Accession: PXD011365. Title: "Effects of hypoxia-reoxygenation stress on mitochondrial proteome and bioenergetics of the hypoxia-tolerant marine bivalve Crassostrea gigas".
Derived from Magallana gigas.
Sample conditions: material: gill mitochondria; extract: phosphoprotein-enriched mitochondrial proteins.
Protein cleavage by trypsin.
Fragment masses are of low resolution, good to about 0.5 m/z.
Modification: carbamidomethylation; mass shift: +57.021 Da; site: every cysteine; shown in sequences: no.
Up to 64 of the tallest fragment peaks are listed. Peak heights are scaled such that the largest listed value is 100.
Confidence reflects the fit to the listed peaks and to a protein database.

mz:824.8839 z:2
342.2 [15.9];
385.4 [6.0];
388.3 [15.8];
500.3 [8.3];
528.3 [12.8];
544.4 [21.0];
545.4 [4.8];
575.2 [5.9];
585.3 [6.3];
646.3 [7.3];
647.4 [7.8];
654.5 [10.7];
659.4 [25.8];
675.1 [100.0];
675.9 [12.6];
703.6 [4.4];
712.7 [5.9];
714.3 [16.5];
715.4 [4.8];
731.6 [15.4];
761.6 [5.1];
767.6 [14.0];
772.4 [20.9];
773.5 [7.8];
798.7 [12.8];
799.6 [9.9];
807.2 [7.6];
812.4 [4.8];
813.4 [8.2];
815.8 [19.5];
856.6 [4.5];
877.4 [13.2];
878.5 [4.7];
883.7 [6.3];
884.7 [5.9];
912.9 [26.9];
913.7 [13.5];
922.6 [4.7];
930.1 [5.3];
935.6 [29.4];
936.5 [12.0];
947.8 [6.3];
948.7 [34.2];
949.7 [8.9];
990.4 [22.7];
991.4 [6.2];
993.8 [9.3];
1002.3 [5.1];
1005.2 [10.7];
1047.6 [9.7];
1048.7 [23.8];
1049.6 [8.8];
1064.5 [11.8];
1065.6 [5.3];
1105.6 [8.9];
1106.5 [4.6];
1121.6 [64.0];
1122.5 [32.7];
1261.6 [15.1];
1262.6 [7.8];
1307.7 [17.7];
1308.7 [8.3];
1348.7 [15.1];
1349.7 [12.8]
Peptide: DPEWGEYIDGVGGVR
Certainty: near certain, 99%
Alternative assignments: none
PTMs: none
Calculated mass: 1647.7529 Da
Error: +0.2 ppm
Share of listed intensity explained: 54%
Bond coverage: 9 of 14
Source protein: Short-chain collagen C4 (CGI_10026803, K1QLB3)
Species: Magallana gigas
Neutral mass: 1647.753 Da
Peak assignments: {"b3": 342.2, "y4": 388.3, "a4": 500.3, "b4": 528.3, "y6": 544.4, "y6 isotope": 545.4, "b5": 585.3, "y12 2+": 654.5, "y7": 659.4, "b6": 714.3, "b6 isotope": 715.4, "y14 2+": 767.6, "y8": 772.4, "y8 isotope": 773.5, "precursor-H2O 2+": 815.8, "b7": 877.4, "b7 isotope": 878.5, "y9": 935.6, "y9 isotope": 936.5, "b8": 990.4, "b8 isotope": 991.4, "y10-NH3": 1047.6, "y10": 1064.5, "y10 isotope": 1065.6, "b9": 1105.6, "b9 isotope": 1106.5, "y11": 1121.6, "y11 isotope": 1122.5, "b11": 1261.6, "b11 isotope": 1262.6, "y12": 1307.7, "y12 isotope": 1308.7}